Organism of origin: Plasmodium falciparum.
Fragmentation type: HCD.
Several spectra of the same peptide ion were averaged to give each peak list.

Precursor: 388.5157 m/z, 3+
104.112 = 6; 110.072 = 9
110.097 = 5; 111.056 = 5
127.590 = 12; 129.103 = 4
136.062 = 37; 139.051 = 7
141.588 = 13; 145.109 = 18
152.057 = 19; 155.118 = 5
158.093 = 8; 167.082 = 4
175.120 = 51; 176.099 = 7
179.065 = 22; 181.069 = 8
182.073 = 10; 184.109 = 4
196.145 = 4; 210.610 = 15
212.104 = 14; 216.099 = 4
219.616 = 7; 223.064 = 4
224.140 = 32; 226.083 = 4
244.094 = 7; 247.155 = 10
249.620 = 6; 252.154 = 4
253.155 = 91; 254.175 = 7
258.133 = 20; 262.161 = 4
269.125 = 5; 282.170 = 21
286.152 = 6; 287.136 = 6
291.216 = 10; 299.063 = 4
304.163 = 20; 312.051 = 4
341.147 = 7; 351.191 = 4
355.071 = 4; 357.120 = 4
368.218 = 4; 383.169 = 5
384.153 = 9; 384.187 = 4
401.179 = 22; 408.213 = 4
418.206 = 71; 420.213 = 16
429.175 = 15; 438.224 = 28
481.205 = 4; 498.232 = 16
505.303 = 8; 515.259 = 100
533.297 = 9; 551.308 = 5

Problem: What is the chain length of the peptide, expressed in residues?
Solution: Number of residues: 8.

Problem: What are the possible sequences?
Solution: [+144.1021]-HS[+79.9663]SLPNER
P(correct): 85%
Close rivals: [+144.1021]-HSS[+79.9663]LPNER (confidence 15%)
The doubt is over which residue is modified.

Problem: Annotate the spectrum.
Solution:
- 175.120: y1 +R
- 304.163: y2 +E
- 418.206: y3 +N
- 515.259: y4 +P
- 258.133: y4²⁺
- 282.170: b1 +[+144.1021]-H
- 141.588: b1²⁺
- 158.093: y1-NH3
- 286.152: y2-H2O
- 287.136: y2-NH3
- 401.179: y3-NH3
- 498.232: y4-NH3
- 249.620: y4-NH3²⁺
- 351.191: b2-H3PO4
- 176.099: b2-H3PO4²⁺
- 438.224: b3-H3PO4
- 219.616: b3-H3PO4²⁺
- 551.308: b4-H3PO4
- 254.175: a1
- 184.109: int PN-CO
- 212.104: int PN
- 216.099: int NE-CO
- 226.083: int NE-H2O
- 244.094: int NE
- 341.147: int PNE
- 110.072: imm. H
- 145.109: intact tag

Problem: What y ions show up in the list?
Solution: y1, y2, y3 and y4.

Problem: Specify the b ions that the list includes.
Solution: b1.

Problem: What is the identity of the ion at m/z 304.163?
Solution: The peak at m/z 304.163 is y2: the last 2 residues (ER), charge 1+.